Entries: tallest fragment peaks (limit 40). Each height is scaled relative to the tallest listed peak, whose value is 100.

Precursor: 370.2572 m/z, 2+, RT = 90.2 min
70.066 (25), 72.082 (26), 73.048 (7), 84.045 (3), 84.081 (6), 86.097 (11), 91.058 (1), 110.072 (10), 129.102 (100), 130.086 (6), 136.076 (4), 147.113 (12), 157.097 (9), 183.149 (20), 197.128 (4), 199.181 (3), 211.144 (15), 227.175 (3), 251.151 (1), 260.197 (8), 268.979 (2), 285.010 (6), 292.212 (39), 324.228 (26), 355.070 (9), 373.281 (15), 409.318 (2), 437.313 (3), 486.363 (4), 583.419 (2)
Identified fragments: {"147.11": "y1", "260.20": "y2", "373.28": "y3", "486.36": "y4", "583.42": "y5", "292.21": "y5^2", "157.10": "b2", "130.09": "y1-NH3", "129.10": "a2", "183.15": "int PI-CO", "197.13": "int VP", "199.18": "int IL-CO", "211.14": "int PI", "227.18": "int IL", "324.23": "int PIL", "437.31": "int PILI", "70.07": "immonium P", "72.08": "immonium V", "84.08": "immonium K-NH3", "86.10": "immonium L/I"}
Best match: GVPILIK (near certain)
Modified residues: none | Molecular formula: C36H66N8O8 | Monoisotopic mass: 738.5004 Da | Bond coverage: 5 of 6 | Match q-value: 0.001

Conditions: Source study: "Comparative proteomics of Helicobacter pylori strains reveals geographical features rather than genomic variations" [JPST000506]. Sample conditions: organism: Helicobacter pylori. Digestion of the proteins employed trypsin.